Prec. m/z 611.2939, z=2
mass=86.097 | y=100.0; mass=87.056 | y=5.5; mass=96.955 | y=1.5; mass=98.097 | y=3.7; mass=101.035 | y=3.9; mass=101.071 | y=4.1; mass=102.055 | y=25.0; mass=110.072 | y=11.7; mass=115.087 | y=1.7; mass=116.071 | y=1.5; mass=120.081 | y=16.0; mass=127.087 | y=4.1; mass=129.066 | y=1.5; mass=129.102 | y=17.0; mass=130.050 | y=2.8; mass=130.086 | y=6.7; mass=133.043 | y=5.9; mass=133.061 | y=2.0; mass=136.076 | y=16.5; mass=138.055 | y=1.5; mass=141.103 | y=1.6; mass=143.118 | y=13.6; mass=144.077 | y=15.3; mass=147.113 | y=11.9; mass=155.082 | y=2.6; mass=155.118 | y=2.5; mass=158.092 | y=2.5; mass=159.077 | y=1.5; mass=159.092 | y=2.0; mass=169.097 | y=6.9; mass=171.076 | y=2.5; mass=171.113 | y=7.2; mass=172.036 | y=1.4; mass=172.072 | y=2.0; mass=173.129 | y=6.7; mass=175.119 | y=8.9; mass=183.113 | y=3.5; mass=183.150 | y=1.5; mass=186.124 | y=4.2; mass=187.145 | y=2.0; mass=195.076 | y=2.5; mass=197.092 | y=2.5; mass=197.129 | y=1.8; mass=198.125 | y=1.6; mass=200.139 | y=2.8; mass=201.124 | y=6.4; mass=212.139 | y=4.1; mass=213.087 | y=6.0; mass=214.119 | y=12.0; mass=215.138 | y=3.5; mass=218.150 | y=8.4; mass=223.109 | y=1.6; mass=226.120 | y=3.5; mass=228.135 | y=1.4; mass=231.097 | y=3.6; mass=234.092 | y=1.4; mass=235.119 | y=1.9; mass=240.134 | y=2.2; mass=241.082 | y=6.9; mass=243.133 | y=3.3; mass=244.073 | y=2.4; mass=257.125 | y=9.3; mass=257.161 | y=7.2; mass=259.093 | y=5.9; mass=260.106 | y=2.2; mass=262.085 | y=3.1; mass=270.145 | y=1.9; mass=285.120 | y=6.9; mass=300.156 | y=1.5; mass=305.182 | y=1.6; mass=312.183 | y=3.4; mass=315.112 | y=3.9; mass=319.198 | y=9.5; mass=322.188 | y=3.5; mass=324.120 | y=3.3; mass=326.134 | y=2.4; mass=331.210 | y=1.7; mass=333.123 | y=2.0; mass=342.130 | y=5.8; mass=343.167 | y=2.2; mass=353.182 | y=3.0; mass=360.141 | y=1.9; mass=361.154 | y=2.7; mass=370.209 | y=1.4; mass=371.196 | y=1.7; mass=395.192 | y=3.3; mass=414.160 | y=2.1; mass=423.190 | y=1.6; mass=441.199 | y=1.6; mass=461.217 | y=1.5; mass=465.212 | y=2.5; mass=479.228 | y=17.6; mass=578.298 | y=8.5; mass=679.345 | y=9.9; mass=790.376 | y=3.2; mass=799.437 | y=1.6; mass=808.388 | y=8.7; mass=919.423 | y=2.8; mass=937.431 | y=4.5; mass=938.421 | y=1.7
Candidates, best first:
1. NGLEETIC[Carbamidomethyl]SAK | 99%
Molecular formula: C49H84N14O20S; Error: +2.1 ppm; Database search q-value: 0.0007; Observed mass: 1220.573 Da; Residues whose order the peaks leave open: N1-G2
Matched peaks: {"immonium L/I": 86.097, "a1": 87.056, "immonium E": 102.055, "y1-H2O": 129.102, "y1-NH3": 130.086, "immonium C(cam)": 133.043, "a2": 144.077, "y1": 147.113, "b2": 172.072, "y2-H2O": 200.139, "y2-NH3": 201.124, "y2": 218.150, "a3": 257.161, "internal GLE": 300.156, "y3": 305.182, "internal EET-H2O": 342.130, "internal EET": 360.141, "internal IC[Carbamidomethyl]S": 361.154, "y4": 465.212, "y5": 578.298, "y6": 679.345, "y7-H2O": 790.376, "y7": 808.388, "y8-H2O": 919.423, "y8": 937.431}

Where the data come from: Proteins were digested with trypsin. Precursor fragmentation: HCD.